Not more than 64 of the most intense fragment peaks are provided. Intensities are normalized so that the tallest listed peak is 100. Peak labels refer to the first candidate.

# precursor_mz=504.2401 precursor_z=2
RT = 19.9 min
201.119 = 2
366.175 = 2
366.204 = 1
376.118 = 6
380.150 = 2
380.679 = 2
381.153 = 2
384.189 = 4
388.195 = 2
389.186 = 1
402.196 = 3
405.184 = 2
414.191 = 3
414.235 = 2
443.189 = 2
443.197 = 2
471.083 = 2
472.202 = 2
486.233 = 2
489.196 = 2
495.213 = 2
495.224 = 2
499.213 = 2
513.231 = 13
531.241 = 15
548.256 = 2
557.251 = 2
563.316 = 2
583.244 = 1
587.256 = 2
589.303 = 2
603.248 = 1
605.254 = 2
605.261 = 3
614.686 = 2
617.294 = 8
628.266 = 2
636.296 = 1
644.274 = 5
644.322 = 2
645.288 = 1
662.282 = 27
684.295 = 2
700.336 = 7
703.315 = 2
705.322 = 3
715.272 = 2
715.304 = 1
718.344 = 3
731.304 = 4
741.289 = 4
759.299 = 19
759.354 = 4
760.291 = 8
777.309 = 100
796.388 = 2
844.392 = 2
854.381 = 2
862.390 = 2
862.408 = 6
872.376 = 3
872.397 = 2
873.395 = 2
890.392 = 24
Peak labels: 777.31 [b7], 662.28 [b6], 890.39 [b8], 759.30 [b7-H2O], 531.24 [b5], 513.23 [b5-H2O], 376.12 [internal EMD], 644.27 [b6-H2O], 384.19 [b4-H2O], 872.38 [b8-H2O], 402.20 [b4], 380.15 [b7-H2O^2+], 389.19 [internal KEM]
Possible identities:
* DGTKEMDIV	strong
Elemental formula: C41H70N10O17S
Precursor error: +1.5 ppm
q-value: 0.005
Organism: Mus musculus
Precursor neutral mass: 1006.466 Da
Stretches of unproven order: D1-K4

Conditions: The sample material stems from Mus musculus. Recorded for this sample: material: plasma; extract: endogenous peptide extract. Protease: none. The measurements were made on timsTOF HT.